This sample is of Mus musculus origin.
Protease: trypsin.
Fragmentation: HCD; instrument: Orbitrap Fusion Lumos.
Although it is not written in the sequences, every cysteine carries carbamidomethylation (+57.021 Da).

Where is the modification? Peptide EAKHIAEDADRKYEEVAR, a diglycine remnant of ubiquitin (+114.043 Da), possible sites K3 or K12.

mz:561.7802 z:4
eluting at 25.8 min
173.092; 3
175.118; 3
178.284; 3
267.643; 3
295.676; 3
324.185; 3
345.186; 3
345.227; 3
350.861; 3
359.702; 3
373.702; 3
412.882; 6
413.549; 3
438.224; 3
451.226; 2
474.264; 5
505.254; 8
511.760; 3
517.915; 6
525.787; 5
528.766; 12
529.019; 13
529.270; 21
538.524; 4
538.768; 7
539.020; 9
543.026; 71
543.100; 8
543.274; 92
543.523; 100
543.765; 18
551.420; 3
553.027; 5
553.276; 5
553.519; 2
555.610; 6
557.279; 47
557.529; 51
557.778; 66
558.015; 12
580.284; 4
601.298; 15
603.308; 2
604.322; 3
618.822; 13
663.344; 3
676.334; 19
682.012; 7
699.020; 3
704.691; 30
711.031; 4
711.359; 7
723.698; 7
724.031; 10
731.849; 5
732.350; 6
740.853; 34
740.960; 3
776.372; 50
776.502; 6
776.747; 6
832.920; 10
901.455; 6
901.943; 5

The location is K3: EAK[GG]HIAEDADRKYEEVAR. Fits K3, not K12: y(11)^2 at 676.334, y(12)^2 at 740.853 and y(13)^2 at 776.372.

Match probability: 99%
Fragment assignments: y(1) (175.118), y(3) (345.227), y(4) (474.264), y(5) (603.308), y(8)^2 (525.787), y(8)^3 (350.861), y(10)^2 (618.822), y(10)^3 (412.882), y(11)^2 (676.334), y(11)^3 (451.226), y(12)^2 (740.853), y(13)^2 (776.372), y(13)^3 (517.915), y(14)^2 (832.920), y(14)^3 (555.610), y(15)^2 (901.455), y(15)^3 (601.298), y(16)^3 (682.012), y(16)^4 (511.760), b(4) (580.284), y(12)-H2O^2 (731.849), y(12)-NH3^2 (732.350), b(6)-H2O^2 (373.702), b(7)-H2O^2 (438.224), a(2) (173.092), parent-H2O^4 (557.279), parent-NH3^4 (557.529), parent-NH3^4 isotope (557.778)